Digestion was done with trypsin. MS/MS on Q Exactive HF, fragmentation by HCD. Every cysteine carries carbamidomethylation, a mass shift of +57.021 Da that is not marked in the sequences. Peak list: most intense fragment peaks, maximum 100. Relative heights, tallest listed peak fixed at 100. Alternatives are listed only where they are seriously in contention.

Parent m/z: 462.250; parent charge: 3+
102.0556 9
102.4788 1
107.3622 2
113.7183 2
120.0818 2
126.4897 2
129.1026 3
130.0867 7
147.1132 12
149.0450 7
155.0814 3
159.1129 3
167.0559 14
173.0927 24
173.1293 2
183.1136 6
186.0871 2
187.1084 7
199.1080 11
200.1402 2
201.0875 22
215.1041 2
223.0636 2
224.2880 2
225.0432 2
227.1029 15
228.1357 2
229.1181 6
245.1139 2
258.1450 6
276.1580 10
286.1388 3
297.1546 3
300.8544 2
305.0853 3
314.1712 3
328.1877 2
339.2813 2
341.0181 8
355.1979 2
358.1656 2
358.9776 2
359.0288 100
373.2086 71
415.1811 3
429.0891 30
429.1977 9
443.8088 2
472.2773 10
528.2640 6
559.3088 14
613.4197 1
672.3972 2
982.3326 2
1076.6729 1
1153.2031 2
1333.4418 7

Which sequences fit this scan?
AELDVANLSVPEK (confident)

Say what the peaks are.
y3 (373.21), a2 (173.09), b2 (201.09), int PE (227.10), y5 (559.31), y1 (147.11), int PE-CO (199.11), y2 (276.16), y4 (472.28), imm. E (102.06), b4 (429.20), y1-NH3 (130.09), y3^2+ (187.11), int LD (229.12), y2-H2O (258.15), b5 (528.26), y1-H2O (129.10), int DVA (286.14), b3 (314.17), y6 (672.40), int NL-CO (200.14), int AN (186.09), y6-NH3^2+ (328.19), int DV (215.10), y3-H2O (355.20), int NL (228.14)

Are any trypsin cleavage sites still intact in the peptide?
Zero missed sites.